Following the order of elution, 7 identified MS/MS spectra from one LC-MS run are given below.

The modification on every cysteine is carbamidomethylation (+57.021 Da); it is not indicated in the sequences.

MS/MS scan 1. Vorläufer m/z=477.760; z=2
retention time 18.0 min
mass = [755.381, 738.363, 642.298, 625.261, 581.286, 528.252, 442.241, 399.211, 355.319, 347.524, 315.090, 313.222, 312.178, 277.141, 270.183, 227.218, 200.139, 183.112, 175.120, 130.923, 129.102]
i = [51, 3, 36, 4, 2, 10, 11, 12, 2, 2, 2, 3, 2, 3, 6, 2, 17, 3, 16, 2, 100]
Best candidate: AKLNESHR
Confidence: very high, 99%
Mods: none
Molecular formula: C39H67N15O13
Bond coverage: 7 of 7
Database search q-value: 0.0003
Fragment ions: 175.12 (y1) | 183.11 (b2-NH3) | 200.14 (b2) | 312.18 (y2) | 313.22 (b3) | 399.21 (y3) | 442.24 (y7^2) | 528.25 (y4) | 642.30 (y5) | 738.36 (y6-NH3) | 755.38 (y6)

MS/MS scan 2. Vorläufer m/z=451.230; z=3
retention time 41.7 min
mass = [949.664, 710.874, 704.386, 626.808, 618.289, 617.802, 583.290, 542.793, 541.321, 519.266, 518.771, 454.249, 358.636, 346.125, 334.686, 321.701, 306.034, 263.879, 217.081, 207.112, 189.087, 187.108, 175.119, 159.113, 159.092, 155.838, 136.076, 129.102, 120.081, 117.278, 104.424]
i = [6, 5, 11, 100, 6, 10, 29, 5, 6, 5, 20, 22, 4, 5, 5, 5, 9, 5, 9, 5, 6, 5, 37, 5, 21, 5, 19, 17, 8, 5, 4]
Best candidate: VSEEWYNRLR
Confidence: very high, 99%
Mods: none
Molecular formula: C60H90N18O18
Bond coverage: 5 of 9
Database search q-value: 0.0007
Fragment ions: 136.08 (imm Y) | 159.09 (imm W) | 159.11 (a2) | 175.12 (y1) | 187.11 (b2) | 189.09 (internal SE-CO) | 217.08 (internal SE) | 346.13 (internal SEE) | 454.25 (y6^2) | 518.77 (y7^2) | 541.32 (y4-NH3) | 583.29 (y8^2) | 617.80 (y9-H2O^2) | 618.29 (y9-NH3^2) | 626.81 (y9^2) | 704.39 (y5-NH3)

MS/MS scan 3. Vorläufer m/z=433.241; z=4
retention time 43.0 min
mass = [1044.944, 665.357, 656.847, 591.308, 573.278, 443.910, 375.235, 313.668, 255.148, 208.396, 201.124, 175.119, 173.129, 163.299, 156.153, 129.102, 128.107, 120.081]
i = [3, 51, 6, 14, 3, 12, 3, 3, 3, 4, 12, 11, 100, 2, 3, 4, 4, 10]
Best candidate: SLSLPERDKISESLR
Confidence: high, 90%
Mods: none
Molecular formula: C73H128N22O26
Bond coverage: 5 of 14
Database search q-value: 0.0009
Fragment ions: 173.13 (a2) | 175.12 (y1) | 201.12 (b2) | 375.24 (y3) | 443.91 (y11^3) | 591.31 (y5) | 656.85 (y11-NH3^2) | 665.36 (y11^2)

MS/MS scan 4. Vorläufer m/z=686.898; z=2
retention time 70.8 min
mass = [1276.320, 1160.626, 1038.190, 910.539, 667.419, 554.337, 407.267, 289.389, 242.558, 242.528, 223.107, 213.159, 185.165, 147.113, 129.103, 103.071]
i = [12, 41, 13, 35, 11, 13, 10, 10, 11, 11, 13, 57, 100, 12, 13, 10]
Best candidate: LVSYSGVLFFLK
Confidence: very high, 99%
Mods: none
Molecular formula: C69H105N13O16
Bond coverage: 6 of 11
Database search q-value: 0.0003
Fragment ions: 129.10 (y1-H2O) | 147.11 (y1) | 185.17 (a2) | 213.16 (b2) | 407.27 (y3) | 554.34 (y4) | 667.42 (y5) | 910.54 (y8) | 1160.63 (y10)

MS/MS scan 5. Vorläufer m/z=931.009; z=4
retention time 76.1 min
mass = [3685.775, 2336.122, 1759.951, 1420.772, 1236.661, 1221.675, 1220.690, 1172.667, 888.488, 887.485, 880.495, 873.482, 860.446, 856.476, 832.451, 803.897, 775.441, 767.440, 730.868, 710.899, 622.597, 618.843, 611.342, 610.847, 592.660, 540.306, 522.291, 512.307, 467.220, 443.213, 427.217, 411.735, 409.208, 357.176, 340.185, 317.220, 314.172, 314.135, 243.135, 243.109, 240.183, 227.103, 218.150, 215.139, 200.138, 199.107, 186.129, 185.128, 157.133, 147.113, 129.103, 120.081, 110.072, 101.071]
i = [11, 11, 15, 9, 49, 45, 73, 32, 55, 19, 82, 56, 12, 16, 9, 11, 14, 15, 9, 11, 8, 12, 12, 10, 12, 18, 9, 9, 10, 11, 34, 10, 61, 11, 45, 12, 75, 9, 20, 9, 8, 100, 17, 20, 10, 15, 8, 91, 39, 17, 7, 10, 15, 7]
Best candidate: IAELEM(ox)GLLHLQQNIEIPEISLPIHPMITNVAK
Confidence: high, 90%
Mods: oxidation on M6
Molecular formula: C167H278N42O49S2
Bond coverage: 12 of 32
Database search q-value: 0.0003
Fragment ions: 101.07 (imm Q) | 110.07 (imm H) | 129.10 (y1-H2O) | 147.11 (y1) | 157.13 (a2) | 185.13 (b2) | 186.13 (b2+i) | 199.11 (internal PE-CO) | 200.14 (y2-H2O) | 215.14 (internal IT) | 218.15 (y2) | 227.10 (internal PE) | 243.11 (internal QN) | 243.14 (internal EL) | 314.17 (b3) | 317.22 (y3) | 340.19 (internal EIP) | 357.18 (internal NIE) | 427.22 (internal PEIS) | 443.21 (internal AELE) | 540.31 (internal PEISL) | 610.85 (y11^2) | 611.34 (y11^2+i) | 618.84 (b11^2) | 710.90 (y13^2) | 767.44 (y14^2) | 856.48 (y8-NH3) | 860.45 (b15^2) | 873.48 (y8) | 880.50 (y16^2) | 1172.67 (b11-CH4SO) | 1220.69 (y11) | 1236.66 (b11) | 1420.77 (y13) | 1759.95 (y16)

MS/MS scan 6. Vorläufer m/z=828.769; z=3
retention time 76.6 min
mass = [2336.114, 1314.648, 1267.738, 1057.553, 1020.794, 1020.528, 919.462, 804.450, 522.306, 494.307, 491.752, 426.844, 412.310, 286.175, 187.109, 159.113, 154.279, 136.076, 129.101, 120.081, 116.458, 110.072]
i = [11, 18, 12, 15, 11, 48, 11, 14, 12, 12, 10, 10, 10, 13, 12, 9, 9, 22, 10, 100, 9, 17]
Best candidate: SVVVHPFAGYLFFTDWFRPAK
Confidence: high, 90%
Mods: none
Molecular formula: C124H170N28O27
Bond coverage: 8 of 20
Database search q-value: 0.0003
Fragment ions: 110.07 (imm H) | 120.08 (imm F) | 129.10 (y1-H2O) | 136.08 (imm Y) | 159.11 (a2) | 187.11 (b2) | 286.18 (b3) | 494.31 (a5) | 522.31 (b5) | 804.45 (y6) | 919.46 (y7) | 1020.53 (y8) | 1057.55 (b10) | 1314.65 (y10)

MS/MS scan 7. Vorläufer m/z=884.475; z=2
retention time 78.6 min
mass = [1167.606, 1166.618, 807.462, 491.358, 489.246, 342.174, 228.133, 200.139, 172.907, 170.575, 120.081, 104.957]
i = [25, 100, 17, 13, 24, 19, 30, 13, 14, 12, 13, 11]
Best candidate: NLNFIPFDIFITASR
Confidence: high, 90%
Mods: none
Molecular formula: C84H126N20O22
Bond coverage: 5 of 14
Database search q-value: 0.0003
Fragment ions: 120.08 (imm F) | 200.14 (a2) | 228.13 (b2) | 342.17 (b3) | 489.25 (b4) | 807.46 (y7) | 1166.62 (y10)

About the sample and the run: The material is from Homo sapiens. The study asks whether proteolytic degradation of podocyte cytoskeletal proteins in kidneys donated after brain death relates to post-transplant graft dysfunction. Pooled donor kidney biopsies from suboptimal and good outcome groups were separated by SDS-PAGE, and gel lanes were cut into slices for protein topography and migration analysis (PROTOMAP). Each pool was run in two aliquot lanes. Cleaved with trypsin. Run on Q Exactive HF.